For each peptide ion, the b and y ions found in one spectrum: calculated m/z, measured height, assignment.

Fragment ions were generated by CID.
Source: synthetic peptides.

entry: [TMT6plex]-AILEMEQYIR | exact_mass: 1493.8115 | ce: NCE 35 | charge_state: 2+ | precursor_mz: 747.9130
(288.203 140) [y2]
(301.207 480) [b1]
(414.291 609) [b2]
(451.266 70) [y3]
(527.375 440) [b3]
(541.271 10) [y8++]
(579.325 909) [y4]
(656.418 999) [b4]
(708.367 120) [y5]
(787.459 400) [b5]
(839.408 689) [y6]
(916.501 849) [b6]
(968.451 509) [y7]
(1044.560 569) [b7]
(1081.535 849) [y8]
(1194.619 579) [y9]
(1207.623 500) [b8]
(1320.707 250) [b9]
$$$$

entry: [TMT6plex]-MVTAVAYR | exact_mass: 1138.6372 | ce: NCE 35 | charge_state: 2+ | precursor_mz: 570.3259
(175.119 160) [y1]
(338.182 50) [y2]
(361.211 370) [b1]
(390.224 20) [y7++]
(409.219 90) [y3]
(460.279 260) [b2]
(508.288 60) [y4]
(579.325 90) [y5]
(632.364 480) [b4]
(680.373 440) [y6]
(731.432 709) [b5]
(779.441 579) [y7]
(802.469 999) [b6]
(965.533 250) [b7]
$$$$

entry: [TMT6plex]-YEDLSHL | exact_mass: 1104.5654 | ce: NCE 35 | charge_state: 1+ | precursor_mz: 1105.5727
(393.234 40) [b1]
(469.277 10) [y4]
(522.276 150) [b2]
(584.304 30) [y5]
(637.303 999) [b3]
(713.346 70) [y6]
(750.387 480) [b4]
(837.419 729) [b5]
(974.478 819) [b6]
$$$$

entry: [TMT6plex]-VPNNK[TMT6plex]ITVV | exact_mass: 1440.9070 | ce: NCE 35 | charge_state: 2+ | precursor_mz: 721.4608
(329.239 400) [b1]
(506.321 120) [b5++]
(540.334 20) [b3]
(557.345 160) [y8++]
(562.863 250) [b6++]
(613.387 529) [b7++]
(654.377 130) [b4]
(662.921 599) [b8++]
(788.544 20) [y5]
(902.587 20) [y6]
(1016.630 10) [y7]
(1113.683 999) [y8]
$$$$

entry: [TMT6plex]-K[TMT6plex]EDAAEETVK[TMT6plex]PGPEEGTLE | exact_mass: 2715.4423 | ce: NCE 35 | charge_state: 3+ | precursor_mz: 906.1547
(487.290 10) [b5++]
(551.811 50) [b6++]
(616.332 70) [b7++]
(643.346 20) [y10++]
(666.856 70) [b8++]
(716.471 90) [b2]
(774.352 40) [y7]
(807.925 10) [y13++]
(831.373 60) [y8]
(895.019 999) [b10++]
(928.426 509) [y9]
(943.483 20) [y16++]
(972.056 110) [b12++]
(973.572 30) [b5]
(1085.104 80) [b14++]
(1102.615 20) [b6]
(1149.625 60) [b15++]
(1178.136 30) [b16++]
(1228.660 60) [b17++]
(1231.657 20) [b7]
(1285.684 70) [y10]
(1332.705 10) [b8]
(1384.752 10) [y11]
(1431.773 30) [b9]
(1485.800 10) [y12]
(1885.959 10) [y16]
$$$$

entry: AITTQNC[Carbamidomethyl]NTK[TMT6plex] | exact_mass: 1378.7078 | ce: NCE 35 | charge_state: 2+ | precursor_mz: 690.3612
(376.276 549) [y1]
(387.224 25) [b4]
(433.224 125) [y5++]
(477.323 200) [y2]
(497.253 275) [y6++]
(515.282 325) [b5]
(547.777 450) [y7++]
(591.366 325) [y3]
(598.301 999) [y8++]
(629.325 350) [b6]
(654.843 649) [y9++]
(751.397 350) [y4]
(789.356 100) [b7]
(865.440 575) [y5]
(993.498 300) [y6]
(1004.447 75) [b9]
(1094.546 50) [y7]
$$$$

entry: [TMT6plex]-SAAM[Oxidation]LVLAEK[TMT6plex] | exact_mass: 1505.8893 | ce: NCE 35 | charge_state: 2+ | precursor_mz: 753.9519
(317.202 130) [b1]
(376.276 719) [y1]
(388.239 150) [b2]
(459.276 240) [b3]
(505.318 470) [y2]
(560.336 20) [y8++]
(576.355 819) [y3]
(606.312 120) [b4]
(689.440 999) [y4]
(719.396 220) [b5]
(788.508 340) [y5]
(818.464 430) [b6]
(901.592 200) [y6]
(931.548 370) [b7]
(1002.586 260) [b8]
(1048.627 120) [y7]
(1119.665 100) [y8]
(1131.628 320) [b9]
(1190.702 90) [y9]
$$$$

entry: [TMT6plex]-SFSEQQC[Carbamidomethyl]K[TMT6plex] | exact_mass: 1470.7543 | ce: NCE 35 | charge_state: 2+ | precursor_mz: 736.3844
(317.202 430) [b1]
(376.276 400) [y1]
(396.715 10) [y4++]
(464.271 420) [b2]
(504.753 20) [y6++]
(536.306 769) [y2]
(551.303 380) [b3]
(578.287 40) [y7++]
(664.365 639) [y3]
(680.345 999) [b4]
(792.424 929) [y4]
(808.404 599) [b5]
(921.466 460) [y5]
(936.462 559) [b6]
(1008.498 839) [y6]
(1096.493 280) [b7]
(1155.567 619) [y7]
$$$$

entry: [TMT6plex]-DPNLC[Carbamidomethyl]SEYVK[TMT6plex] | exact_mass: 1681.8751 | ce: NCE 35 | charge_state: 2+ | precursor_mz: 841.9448
(345.197 999) [b1]
(376.276 949) [y1]
(427.745 20) [y5++]
(475.344 190) [y2]
(556.293 160) [b3]
(564.302 60) [y7++]
(621.323 80) [y8++]
(638.407 420) [y3]
(669.377 350) [b4]
(767.450 230) [y4]
(829.408 270) [b5]
(854.482 130) [y5]
(916.440 70) [b6]
(1014.513 260) [y6]
(1045.482 170) [b7]
(1127.597 140) [y7]
(1208.546 200) [b8]
(1241.640 50) [y8]
(1307.614 320) [b9]
(1338.693 869) [y9]
$$$$

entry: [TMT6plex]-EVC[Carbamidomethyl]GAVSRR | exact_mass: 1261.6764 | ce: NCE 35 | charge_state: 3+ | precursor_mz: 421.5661
(166.114 26) [y2++]
(175.119 710) [y1]
(209.630 79) [y3++]
(259.164 184) [y4++]
(294.682 158) [y5++]
(323.193 210) [y6++]
(331.220 158) [y2]
(359.213 421) [b1]
(403.208 815) [y7++]
(452.743 631) [y8++]
(458.281 526) [b2]
(517.320 342) [y4]
(544.790 999) [b8++]
(588.358 79) [y5]
(618.312 131) [b3]
(645.379 131) [y6]
(675.333 710) [b4]
(746.370 552) [b5]
(845.439 79) [b6]
(932.471 53) [b7]
$$$$

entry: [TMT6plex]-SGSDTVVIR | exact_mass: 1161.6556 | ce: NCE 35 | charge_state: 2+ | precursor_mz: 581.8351
(175.119 150) [y1]
(288.203 40) [y2]
(294.197 10) [y5++]
(317.202 80) [b1]
(374.224 40) [b2]
(387.271 40) [y3]
(461.256 60) [b3]
(486.340 40) [y4]
(576.283 789) [b4]
(587.388 999) [y5]
(677.330 210) [b5]
(702.414 40) [y6]
(776.399 539) [b6]
(789.446 40) [y7]
(846.468 160) [y8]
(875.467 679) [b7]
(988.551 350) [b8]
$$$$